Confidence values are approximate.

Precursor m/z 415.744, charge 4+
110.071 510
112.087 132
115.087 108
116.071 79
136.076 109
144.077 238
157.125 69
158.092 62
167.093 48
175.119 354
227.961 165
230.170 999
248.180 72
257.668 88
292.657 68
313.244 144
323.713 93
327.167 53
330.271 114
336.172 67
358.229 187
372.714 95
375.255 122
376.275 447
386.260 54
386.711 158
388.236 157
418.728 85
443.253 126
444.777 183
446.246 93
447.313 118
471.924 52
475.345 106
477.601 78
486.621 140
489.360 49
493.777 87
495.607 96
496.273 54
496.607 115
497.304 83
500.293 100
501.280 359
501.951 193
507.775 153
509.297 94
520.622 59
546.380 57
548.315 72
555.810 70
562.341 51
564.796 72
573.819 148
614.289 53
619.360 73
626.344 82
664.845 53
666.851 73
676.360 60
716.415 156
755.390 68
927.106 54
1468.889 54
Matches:
#1 [+229.1629]-QREEIENK[+229.1629]R (99%)
PTMs: a TMT 6/10/11-plex tag on the N-terminus and a TMT 6/10/11-plex tag on K8; Formula: C64[13C]8H124N20[15N]2O22; Calculated mass: 1658.9470 Da; Explained intensity: 40%; Backbone bonds with an ion: 8 of 8; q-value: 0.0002; Protein match: Myosin heavy chain 95F (jar, Q01989); Position in protein: 946-954; Species: Drosophila melanogaster; Residues whose order the peaks leave open: none
Labelled peaks: 112.09 (imm. R-NH3), 158.09 (y1-NH3), 175.12 (y1), 230.17 (whole tag), 257.67 (b2^2+), 323.71 (y3^2+), 358.23 (b1), 386.71 (b4^2+), 388.24 (y4^2+), 443.25 (b5^2+), 444.78 (y5^2+), 497.30 (b2-NH3), 500.29 (y6-H2O^2+), 507.78 (b6^2+), 509.30 (y6^2+), 564.80 (b7^2+), 573.82 (y7^2+), 626.34 (b3-NH3), 755.39 (b4-NH3)

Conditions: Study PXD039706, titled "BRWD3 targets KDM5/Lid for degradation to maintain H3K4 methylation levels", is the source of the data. Material from Drosophila melanogaster was analysed. Conditions of this sample: material: embryos; time: 18-24 h after egg laying; extract: anti-HA immunoprecipitation; mixed conditions: BRWD3-HA IP and Oregon-R control IP, 3 replicates each. Digestion protease: trypsin. Spectra from Orbitrap Fusion, fragmentation method HCD.